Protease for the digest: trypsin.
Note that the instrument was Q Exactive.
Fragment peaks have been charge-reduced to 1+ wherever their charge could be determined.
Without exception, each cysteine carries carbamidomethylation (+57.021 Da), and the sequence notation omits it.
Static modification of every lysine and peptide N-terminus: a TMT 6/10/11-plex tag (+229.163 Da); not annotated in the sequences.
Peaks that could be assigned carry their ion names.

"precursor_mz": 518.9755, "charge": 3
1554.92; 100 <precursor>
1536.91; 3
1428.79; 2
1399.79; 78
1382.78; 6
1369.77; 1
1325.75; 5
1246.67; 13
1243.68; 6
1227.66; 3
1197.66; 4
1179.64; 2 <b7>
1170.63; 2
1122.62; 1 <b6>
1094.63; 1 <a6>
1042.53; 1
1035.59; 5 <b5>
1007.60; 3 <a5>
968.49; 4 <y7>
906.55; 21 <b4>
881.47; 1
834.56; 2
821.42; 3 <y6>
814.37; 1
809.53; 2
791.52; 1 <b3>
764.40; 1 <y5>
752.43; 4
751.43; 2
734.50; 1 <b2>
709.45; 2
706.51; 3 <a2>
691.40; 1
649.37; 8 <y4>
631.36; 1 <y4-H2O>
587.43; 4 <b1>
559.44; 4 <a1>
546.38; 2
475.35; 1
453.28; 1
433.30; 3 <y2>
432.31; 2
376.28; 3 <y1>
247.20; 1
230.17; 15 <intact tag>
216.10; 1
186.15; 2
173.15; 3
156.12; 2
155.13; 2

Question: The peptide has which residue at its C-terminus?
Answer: Lysine, K.

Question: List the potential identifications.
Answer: KFGDESGK, near certain

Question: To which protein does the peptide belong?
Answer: DNA-directed RNA polymerase subunit alpha (rpoA, Q0K645), residues 155 to 162.